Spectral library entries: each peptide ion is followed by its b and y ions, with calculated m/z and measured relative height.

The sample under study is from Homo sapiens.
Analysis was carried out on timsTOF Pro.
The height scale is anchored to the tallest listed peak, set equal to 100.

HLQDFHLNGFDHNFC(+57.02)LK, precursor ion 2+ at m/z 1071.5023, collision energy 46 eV
| 251.150 | 100 | b2
| 420.228 | 68 | y3
| 818.398 | 59 | y6
| 567.296 | 56 | y4
| 641.304 | 56 | b5
| 1062.512 | 49 | b9
| 681.339 | 48 | y5
| 778.363 | 44 | b6
| 1137.515 | 37 | y9
| 1364.642 | 22 | y11

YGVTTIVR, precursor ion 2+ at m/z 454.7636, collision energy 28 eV
| 589.367 | 100 | y5
| 745.457 | 63 | y7
| 387.271 | 39 | y3
| 688.435 | 39 | y6
| 488.319 | 36 | y4
| 221.092 | 32 | b2

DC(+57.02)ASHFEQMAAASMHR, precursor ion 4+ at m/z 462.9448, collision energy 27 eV
| 530.250 | 100 | y4
| 571.193 | 97 | b5
| 975.362 | 95 | b8
| 743.362 | 85 | y7
| 601.287 | 81 | y5
| 847.304 | 72 | b7
| 769.297 | 69 | b14++
| 312.178 | 61 | y2
| 718.261 | 53 | b6
| 443.218 | 21 | y3
| 672.325 | 8 | y6
| 1573.700 | 7 | y14

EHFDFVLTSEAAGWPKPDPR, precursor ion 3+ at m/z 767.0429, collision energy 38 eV
| 272.172 | 100 | y2
| 709.399 | 86 | y6
| 267.109 | 83 | b2
| 484.251 | 72 | y4
| 702.825 | 72 | b13++
| 495.240 | 64 | b8++
| 388.174 | 63 | b6++
| 387.199 | 59 | y3
| 547.791 | 57 | y10++
| 762.894 | 52 | y14++
| 676.273 | 52 | b5
| 1276.584 | 48 | b11
| 775.341 | 48 | b6
| 414.177 | 46 | b3
| 1014.479 | 45 | b18++
| 1310.649 | 45 | y12
| 538.756 | 43 | b9++
| 888.425 | 43 | b7
| 1076.505 | 37 | b9
| 989.473 | 30 | b8
| 1223.617 | 29 | y11
| 529.204 | 29 | b4
| 706.352 | 27 | y13++
| 952.500 | 27 | y8
| 1411.696 | 26 | y13
| 895.478 | 24 | y7
| 1404.643 | 21 | b13
| 1094.574 | 13 | y10
| 1347.622 | 12 | b12
| 603.277 | 11 | b10++

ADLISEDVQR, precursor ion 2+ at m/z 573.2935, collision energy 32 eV
| 733.348 | 100 | y6
| 846.432 | 57 | y7
| 300.155 | 44 | b3
| 303.178 | 31 | y2
| 646.315 | 16 | y5
| 413.239 | 16 | b4
| 517.273 | 15 | y4
| 402.246 | 13 | y3
| 959.516 | 8 | y8

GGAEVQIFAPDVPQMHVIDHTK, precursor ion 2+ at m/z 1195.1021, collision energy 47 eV
| 315.130 | 100 | b4
| 613.330 | 88 | y5
| 712.399 | 74 | y6
| 500.246 | 69 | y4
| 1587.795 | 63 | y14
| 542.257 | 60 | b6
| 1516.758 | 59 | y13
| 1184.595 | 57 | b12
| 802.409 | 57 | b8
| 873.446 | 41 | b9
| 655.341 | 39 | b7
| 1205.609 | 39 | y10
| 1304.678 | 6 | y11

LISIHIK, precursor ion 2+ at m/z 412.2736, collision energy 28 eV
| 710.456 | 100 | y6
| 260.197 | 97 | y2
| 397.256 | 91 | y3
| 597.372 | 88 | y5
| 510.340 | 60 | y4

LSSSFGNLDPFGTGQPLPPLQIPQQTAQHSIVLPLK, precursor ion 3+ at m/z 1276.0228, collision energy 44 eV
| 921.431 | 100 | b9
| 1054.615 | 88 | y19++
| 1508.702 | 75 | b15
| 682.486 | 73 | y6
| 1159.683 | 70 | y21++

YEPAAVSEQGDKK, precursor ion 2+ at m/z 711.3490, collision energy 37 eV
| 791.389 | 100 | y7
| 961.495 | 73 | y9
| 275.208 | 52 | y2
| 293.113 | 48 | b2
| 390.166 | 41 | b3
| 1032.532 | 40 | y10
| 890.458 | 37 | y8
| 631.309 | 34 | b6
| 461.203 | 32 | b4
| 704.357 | 31 | y6
| 575.315 | 31 | y5
| 1129.585 | 30 | y11
| 847.383 | 30 | b8
| 447.256 | 29 | y4
| 390.235 | 26 | y3

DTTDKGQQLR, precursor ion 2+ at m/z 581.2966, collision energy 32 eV
| 217.082 | 100 | b2
| 729.437 | 63 | y6
| 601.342 | 54 | y5
| 544.320 | 47 | y4
| 618.273 | 42 | b6
| 945.511 | 41 | y8
| 416.262 | 40 | y3
| 844.464 | 30 | y7

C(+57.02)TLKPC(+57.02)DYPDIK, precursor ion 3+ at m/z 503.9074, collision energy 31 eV
| 635.340 | 100 | y5
| 260.197 | 90 | y2
| 262.086 | 88 | b2
| 472.277 | 85 | y4
| 750.367 | 82 | y6
| 600.317 | 66 | b5
| 675.342 | 66 | y11++
| 504.229 | 64 | y8++
| 568.276 | 62 | y9++
| 760.348 | 62 | b6
| 300.662 | 52 | b5++
| 910.398 | 47 | y7
| 875.375 | 44 | b7
| 375.224 | 43 | y3
| 503.265 | 43 | b4
| 1135.545 | 35 | y9
| 1007.450 | 7 | y8

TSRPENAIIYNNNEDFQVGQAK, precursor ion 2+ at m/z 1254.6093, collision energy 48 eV
| 777.425 | 100 | y7
| 869.448 | 67 | b8
| 218.150 | 48 | y2
| 1259.638 | 47 | b11
| 1249.581 | 24 | y11
| 982.532 | 22 | b9

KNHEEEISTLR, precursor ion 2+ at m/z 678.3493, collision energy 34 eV
| 976.495 | 100 | y8
| 476.283 | 71 | y4
| 718.409 | 61 | y6
| 380.204 | 57 | b3
| 389.251 | 48 | y3
| 1113.553 | 47 | y9
| 288.203 | 44 | y2
| 767.332 | 39 | b6
| 1181.580 | 34 | b10
| 847.452 | 28 | y7
| 509.247 | 27 | b4
| 1227.596 | 27 | y10
| 880.416 | 26 | b7
| 967.448 | 23 | b8
| 589.367 | 19 | y5
| 638.289 | 10 | b5

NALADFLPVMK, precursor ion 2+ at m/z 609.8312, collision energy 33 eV
| 474.274 | 100 | y4
| 849.454 | 77 | y7
| 587.359 | 70 | y5
| 734.427 | 46 | y6
| 1033.575 | 41 | y9
| 920.491 | 11 | y8